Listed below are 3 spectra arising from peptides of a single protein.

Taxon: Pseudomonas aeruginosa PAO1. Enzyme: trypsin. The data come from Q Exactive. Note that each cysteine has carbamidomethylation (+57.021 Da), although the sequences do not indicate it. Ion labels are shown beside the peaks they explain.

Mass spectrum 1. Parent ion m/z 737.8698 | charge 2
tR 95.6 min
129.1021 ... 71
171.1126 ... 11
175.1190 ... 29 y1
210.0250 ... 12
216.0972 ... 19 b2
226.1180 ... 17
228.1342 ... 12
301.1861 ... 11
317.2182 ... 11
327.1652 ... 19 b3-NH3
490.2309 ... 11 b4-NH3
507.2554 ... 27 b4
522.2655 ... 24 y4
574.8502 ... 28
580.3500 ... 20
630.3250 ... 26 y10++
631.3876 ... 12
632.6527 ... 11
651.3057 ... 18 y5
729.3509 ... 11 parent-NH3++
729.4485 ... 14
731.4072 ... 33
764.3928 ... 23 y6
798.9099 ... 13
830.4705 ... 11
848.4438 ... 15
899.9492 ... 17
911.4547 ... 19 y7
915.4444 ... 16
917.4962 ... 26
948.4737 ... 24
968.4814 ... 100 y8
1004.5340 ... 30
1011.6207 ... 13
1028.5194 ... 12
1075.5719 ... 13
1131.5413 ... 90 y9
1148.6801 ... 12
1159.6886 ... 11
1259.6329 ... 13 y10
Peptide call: TNKYGFLESPYR
ID confidence: 0.99

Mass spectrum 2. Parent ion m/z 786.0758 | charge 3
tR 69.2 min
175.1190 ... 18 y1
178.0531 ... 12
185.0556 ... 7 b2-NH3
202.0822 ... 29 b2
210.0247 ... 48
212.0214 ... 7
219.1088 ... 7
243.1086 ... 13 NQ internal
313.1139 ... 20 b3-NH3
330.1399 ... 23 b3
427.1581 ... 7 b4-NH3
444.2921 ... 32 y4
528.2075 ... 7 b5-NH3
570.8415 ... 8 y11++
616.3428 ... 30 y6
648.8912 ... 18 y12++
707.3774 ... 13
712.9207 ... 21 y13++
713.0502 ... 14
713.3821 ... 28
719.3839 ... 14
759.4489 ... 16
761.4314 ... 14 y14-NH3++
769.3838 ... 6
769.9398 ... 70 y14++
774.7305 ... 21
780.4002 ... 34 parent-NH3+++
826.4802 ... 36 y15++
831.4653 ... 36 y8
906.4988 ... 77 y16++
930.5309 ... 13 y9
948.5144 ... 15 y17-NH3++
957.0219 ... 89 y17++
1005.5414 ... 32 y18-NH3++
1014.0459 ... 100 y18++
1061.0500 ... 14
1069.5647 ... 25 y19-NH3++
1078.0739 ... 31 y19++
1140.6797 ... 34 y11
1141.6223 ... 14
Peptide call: SNQNTCINQRPLVSKGDVVAR
ID confidence: 0.99

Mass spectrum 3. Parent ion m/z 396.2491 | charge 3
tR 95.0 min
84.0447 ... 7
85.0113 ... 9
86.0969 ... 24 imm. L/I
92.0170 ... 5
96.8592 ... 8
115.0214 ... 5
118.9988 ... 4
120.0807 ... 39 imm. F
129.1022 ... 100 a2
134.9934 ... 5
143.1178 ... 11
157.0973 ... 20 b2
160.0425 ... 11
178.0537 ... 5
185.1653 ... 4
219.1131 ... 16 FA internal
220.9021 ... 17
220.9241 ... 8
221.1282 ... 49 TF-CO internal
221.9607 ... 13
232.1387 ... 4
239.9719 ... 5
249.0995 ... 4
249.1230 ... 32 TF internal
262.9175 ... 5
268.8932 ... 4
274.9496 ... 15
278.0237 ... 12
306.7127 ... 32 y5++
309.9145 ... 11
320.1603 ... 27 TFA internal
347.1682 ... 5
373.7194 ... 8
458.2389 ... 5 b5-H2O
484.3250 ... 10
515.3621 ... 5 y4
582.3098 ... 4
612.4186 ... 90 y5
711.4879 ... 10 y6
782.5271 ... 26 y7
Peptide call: GVTFAVPLRVK
ID confidence: 0.99

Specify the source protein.
DNA-directed RNA polymerase subunit beta (rpoB, Q51561).

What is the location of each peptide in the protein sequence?
GVTFAVPLRVK (93-103), TNKYGFLESPYR (586-597), SNQNTCINQRPLVSKGDVVAR (764-784).

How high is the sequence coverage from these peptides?
Together they cover 44 out of 1357 residues (3%).